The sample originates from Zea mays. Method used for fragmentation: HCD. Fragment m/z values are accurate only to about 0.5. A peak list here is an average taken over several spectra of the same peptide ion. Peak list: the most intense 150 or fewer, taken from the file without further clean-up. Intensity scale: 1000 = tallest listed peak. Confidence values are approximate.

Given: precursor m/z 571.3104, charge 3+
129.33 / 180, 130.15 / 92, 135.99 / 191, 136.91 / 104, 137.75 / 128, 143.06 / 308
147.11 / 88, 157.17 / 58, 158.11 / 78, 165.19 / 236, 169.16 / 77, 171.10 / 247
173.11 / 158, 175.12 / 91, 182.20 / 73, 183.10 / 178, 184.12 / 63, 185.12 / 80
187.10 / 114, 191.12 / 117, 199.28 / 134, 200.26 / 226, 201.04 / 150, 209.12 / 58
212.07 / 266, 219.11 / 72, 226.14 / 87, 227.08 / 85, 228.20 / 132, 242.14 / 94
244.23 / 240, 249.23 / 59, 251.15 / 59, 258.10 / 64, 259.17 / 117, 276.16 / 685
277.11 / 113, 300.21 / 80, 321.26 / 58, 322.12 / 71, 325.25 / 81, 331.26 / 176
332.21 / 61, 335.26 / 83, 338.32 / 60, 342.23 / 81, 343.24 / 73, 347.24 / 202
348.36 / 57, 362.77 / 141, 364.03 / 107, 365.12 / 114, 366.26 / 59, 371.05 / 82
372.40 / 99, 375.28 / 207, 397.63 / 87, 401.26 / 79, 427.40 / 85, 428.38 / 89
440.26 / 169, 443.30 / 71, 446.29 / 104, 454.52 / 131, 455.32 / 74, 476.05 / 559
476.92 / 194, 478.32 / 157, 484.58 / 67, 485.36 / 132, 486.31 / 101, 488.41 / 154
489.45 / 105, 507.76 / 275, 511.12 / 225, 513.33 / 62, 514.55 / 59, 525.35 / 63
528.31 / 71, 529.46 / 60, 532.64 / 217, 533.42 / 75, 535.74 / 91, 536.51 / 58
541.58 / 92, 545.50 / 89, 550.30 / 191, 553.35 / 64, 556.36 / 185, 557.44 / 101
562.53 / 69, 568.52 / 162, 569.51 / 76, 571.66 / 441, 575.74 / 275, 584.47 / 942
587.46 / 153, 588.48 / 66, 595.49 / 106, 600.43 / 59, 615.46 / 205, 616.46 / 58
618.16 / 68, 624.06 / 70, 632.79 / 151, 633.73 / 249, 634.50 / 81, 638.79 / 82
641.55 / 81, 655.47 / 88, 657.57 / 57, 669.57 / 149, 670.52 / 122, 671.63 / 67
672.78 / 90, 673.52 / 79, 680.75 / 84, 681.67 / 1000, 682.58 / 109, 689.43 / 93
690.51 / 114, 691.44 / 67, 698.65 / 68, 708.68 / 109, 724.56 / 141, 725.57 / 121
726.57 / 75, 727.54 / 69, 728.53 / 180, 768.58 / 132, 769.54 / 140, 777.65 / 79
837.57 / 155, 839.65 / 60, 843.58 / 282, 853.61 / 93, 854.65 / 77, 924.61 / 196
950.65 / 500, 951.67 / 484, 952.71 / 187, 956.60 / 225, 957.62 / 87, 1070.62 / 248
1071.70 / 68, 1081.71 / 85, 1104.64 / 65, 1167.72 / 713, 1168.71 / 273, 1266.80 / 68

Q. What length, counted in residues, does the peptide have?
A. It contains 15 residues.

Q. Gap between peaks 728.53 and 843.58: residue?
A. Gap 115.05: aspartate (D), residue mass 115.03.

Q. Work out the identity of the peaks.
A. 147.11 [y1 +K]; 244.23 [y2 +P]; 331.26 [y3 +S]; 478.32 [y4 +F]; 615.46 [y5 +H]; 728.53 [y6 +I]; 843.58 [y7 +D]; 956.60 [y8 +L]; 1070.62 [y9 +N]; 1167.72 [y10 +P]; 584.47 [y10++]; 1266.80 [y11 +V]; 171.10 [b2 +VA]; 446.29 [b4 +FQ]; 300.21 [b3-H2O]; 528.31 [b5-NH3]; 143.06 [a2]; 616.46 [y5 M+1]; 957.62 [y8 M+1]; 1071.70 [y9 M+1]; 1168.71 [y10 M+1]

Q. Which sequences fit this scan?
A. VAFQVPNLDIHFSPK
Probability correct: 0.99

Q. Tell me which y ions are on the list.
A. y1, y2, y3, y4, y5, y6, y7, y8, y9, y10 and y11.

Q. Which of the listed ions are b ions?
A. b2 and b4.

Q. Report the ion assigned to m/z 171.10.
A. The ion b2 gives the peak at m/z 171.10; it corresponds to the first 2 residues (VA), charge 1+.